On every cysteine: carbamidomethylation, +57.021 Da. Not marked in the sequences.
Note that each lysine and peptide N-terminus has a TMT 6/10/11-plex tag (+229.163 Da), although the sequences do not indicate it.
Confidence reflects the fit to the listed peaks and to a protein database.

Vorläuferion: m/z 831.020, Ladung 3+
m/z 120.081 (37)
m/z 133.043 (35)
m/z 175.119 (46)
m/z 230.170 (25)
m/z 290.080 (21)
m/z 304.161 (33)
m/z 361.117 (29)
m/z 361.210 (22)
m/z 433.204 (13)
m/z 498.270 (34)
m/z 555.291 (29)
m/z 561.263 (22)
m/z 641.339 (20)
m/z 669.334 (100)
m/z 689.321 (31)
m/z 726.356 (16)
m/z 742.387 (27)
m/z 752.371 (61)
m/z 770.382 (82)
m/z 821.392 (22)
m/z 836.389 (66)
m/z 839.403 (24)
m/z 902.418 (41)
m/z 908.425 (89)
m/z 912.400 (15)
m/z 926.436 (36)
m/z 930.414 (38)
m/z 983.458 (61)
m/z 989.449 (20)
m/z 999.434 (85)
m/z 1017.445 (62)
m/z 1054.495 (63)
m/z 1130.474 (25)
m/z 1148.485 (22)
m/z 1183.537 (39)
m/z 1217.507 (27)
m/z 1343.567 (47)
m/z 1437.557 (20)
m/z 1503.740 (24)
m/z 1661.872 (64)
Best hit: MHGNTCSMCEAFFQQEER (99%)
Modified residues: only the fixed ones
Formula: C99[13C]4H156N29[15N]O34S4
Matched intensity: 81%
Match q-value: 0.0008
Measured neutral mass: 2490.038 Da
Order taken from the database: none
What each peak is: b4 669.334, b7-H2O 999.434, b5 770.382, y6 836.389, y8 1054.495, b7 1017.445, y7 983.458, b5-H2O 752.371, y10 1343.567, y1 175.119, a6 902.418, y9 1183.537, b6 930.414, immonium F 120.081, immonium C(cam) 133.043, b2 498.270, y2 304.161, y5 689.321, b3 555.291, int CEA 361.117, a5 742.387, b8-H2O 1130.474, cleaved tag 230.170, y4 561.263, b8 1148.485, b1 361.210, int CE 290.080, a4 641.339, a7 989.449, b10 1437.557, b6-H2O 912.400, y3 433.204

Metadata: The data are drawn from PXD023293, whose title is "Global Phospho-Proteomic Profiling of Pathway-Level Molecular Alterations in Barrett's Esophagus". The sample analysed here came from Homo sapiens. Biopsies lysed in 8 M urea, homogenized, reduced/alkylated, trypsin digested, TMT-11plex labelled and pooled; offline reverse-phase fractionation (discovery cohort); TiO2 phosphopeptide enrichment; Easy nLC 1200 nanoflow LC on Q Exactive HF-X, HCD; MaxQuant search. Conditions of this sample: material: esophageal biopsy; multiplexed: Barrett's esophagus, paired adjacent normal and non-Barrett's control biopsies. Enzyme: trypsin. Mass spectrometer: Q Exactive HF-X. Multiply charged fragments may be listed at their singly charged m/z, since the data were charge-deconvoluted.